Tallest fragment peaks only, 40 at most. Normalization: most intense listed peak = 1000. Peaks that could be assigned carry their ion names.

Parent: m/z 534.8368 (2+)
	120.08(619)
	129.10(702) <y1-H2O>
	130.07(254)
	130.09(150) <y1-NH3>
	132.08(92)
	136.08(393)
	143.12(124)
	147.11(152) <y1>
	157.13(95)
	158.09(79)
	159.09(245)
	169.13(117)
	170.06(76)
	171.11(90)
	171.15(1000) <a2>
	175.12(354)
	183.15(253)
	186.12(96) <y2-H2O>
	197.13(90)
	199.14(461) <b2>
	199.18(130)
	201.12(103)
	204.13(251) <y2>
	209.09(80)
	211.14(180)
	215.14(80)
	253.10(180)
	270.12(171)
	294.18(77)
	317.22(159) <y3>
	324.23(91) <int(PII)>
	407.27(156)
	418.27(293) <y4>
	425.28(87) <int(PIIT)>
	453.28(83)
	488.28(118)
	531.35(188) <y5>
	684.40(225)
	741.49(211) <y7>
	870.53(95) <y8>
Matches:
#1 VVEPIITLGK (prob. 99%)
Mass error: +0.0 ppm
Share of listed intensity explained: 47%
Bonds covered: 7 of 9

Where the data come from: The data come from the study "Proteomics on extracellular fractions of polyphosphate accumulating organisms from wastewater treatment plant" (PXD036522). The sample: organism: polyphosphate accumulating organism enrichment (Ca. Accumulibacter, Dechloromonas); material: extracellular polymeric substances of enrichment biomass; treatment: 13C-acetate labelling; medium: mineral medium with acetate and yeast extract; setting: anaerobic-aerobic sequencing batch reactor, end of aerobic phase; extract: alkaline EPS extraction (0.1 M NaOH, 80 °C). Digested with trypsin. Instrument = Q Exactive; fragmentation = HCD.